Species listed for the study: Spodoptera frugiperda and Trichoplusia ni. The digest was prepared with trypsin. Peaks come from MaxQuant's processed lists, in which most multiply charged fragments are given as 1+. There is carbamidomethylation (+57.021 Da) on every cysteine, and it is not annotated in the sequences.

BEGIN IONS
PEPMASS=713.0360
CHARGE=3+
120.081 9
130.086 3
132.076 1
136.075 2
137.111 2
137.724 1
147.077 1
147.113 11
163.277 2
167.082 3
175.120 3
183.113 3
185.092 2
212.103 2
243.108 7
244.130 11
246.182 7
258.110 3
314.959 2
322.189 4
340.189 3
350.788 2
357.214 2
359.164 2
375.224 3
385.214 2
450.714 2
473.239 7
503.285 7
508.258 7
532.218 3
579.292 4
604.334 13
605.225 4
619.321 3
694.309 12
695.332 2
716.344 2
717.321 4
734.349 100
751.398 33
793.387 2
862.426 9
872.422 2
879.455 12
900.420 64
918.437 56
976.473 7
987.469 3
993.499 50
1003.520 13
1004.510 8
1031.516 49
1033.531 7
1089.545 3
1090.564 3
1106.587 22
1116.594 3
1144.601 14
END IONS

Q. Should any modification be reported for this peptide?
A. Negative.

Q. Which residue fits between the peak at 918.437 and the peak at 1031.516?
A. The gap equals 113.079 and corresponds to leucine or isoleucine (L/I), which has a residue mass of 113.084.

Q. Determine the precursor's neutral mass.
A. Taking the proton mass 1.00728 off the m/z and then multiplying by 3 gives 2136.086 Da.

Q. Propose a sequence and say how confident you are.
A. RDLFSDPSLLNQFTQEVK
ID confidence: 99%
Other candidates: none found

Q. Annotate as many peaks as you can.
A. 147.113 = y1 | 246.182 = y2 | 375.224 = y3 | 503.285 = y4 | 604.334 = y5 | 751.398 = y6 | 879.455 = y7 | 993.499 = y8 | 1106.587 = y9 | 619.321 = b5 | 734.349 = b6 | 918.437 = b8 | 1031.516 = b9 | 1144.601 = b10 | 130.086 = y1-NH3 | 357.214 = y3-H2O | 862.426 = y7-NH3 | 976.473 = y8-NH3 | 716.344 = b6-H2O | 717.321 = b6-NH3 | 359.164 = b6-NH3^2 | 900.420 = b8-H2O | 450.714 = b8-H2O^2 | 1003.520 = a9 | 167.082 = int. PS-H2O | 185.092 = int. PS | 243.108 = int. NQ | 258.110 = int. QE | 120.081 = F immonium

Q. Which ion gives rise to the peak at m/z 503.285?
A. m/z 503.285 represents y4, namely the last 4 residues (QEVK), charge 1+.

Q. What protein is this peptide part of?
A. Tyrosine-protein phosphatase non-receptor type 23-like (LOC113493135, A0A7E5VEN6, Trichoplusia ni), residues 1418 to 1435; it is shared, with other genes numbering 1.